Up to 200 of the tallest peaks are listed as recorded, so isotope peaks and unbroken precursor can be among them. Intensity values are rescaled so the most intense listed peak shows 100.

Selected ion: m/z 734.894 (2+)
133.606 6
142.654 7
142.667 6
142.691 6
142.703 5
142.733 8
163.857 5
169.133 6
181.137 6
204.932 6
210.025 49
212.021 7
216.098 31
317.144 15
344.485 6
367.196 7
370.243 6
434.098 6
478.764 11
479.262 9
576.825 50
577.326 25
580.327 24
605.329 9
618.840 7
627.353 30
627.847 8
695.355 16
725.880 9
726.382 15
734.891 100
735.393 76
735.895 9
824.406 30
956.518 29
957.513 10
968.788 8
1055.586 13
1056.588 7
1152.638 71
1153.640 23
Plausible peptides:
1) TNTPVK(+4)EDWNVR(+6) (high)
Modifications: a SILAC label on K6 and a heavy SILAC label on R12 | Calculated mass: 1467.7715 Da | Backbone bonds with an ion: 8 of 11 | From protein: General transcription factor II-I (GTF2I, P78347) | Measured neutral mass: 1467.773 Da | Order not shown by the fragments: T1-N2, W9-V11
Annotated peaks: y1 at 181.137; b2 at 216.098; b3 at 317.144; y7++ at 478.764; y7++ isotope at 479.262; y9++ at 576.825; y9++ isotope at 577.326; y4 at 580.327; y10-NH3++ at 618.840; y10++ at 627.353; y5 at 695.355; precursor-H2O++ at 725.880; precursor-NH3++ at 726.382; precursor++ at 734.891; precursor++ isotope at 735.393; precursor++ 2nd isotope at 735.895; y6 at 824.406; y7 at 956.518; y8 at 1055.586; y8 isotope at 1056.588; y9 at 1152.638; y9 isotope at 1153.640

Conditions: The sample analysed here came from Homo sapiens. The study captures proteins bound to CGG repeat RNA inside cells to find regulators of repeat-associated non-AUG (RAN) translation in FXTAS. HEK293T cells were SILAC-labelled, with light cells expressing a PP7-tagged AUG-nLuc control RNA, medium cells a CGG100 repeat RNA and heavy cells a GGGGCC70 repeat RNA. Tagged RNAs were pulled down via FLAG-tagged PP7 coat protein under basal conditions or after thapsigargin-induced stress, in two independent experiments. Recorded for this sample: strain: HEK293T; material: cells; extract: FLAG pull-down of PP7-tagged RNA. Protease used: trypsin. The mass spectrometer used was Orbitrap Fusion, with HCD as the fragmentation method.